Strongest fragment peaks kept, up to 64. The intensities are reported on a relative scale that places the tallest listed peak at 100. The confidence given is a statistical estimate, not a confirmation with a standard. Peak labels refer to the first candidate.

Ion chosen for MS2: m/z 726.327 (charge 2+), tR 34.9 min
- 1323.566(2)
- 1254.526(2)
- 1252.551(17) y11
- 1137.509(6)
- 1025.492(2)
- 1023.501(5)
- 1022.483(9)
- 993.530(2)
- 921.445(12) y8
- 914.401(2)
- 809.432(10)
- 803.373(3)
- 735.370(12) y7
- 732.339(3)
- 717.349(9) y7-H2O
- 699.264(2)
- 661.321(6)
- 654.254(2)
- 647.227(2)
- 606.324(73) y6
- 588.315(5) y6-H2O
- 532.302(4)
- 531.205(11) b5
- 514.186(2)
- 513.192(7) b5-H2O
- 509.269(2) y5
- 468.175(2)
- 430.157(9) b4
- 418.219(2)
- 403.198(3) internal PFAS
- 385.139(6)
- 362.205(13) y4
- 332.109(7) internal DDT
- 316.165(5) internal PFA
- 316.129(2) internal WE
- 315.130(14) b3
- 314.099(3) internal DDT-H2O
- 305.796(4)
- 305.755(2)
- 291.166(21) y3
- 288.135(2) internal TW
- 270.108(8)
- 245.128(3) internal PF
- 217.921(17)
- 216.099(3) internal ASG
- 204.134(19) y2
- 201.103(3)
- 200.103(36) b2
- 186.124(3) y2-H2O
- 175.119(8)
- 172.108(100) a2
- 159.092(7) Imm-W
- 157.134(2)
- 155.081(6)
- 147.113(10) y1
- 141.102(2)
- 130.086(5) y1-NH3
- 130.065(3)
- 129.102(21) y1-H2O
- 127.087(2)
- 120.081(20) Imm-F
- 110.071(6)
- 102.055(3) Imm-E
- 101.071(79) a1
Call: [+57.0215]-AADDTWEPFASGK
Conf.: 0.70
Observed mass: 1450.639 Da

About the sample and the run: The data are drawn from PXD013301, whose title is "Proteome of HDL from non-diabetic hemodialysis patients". The sample was obtained from Homo sapiens. Sample conditions: material: HDL from plasma; clinical group: healthy control (potential kidney donor). Enzyme: trypsin. Instrument | Q Exactive.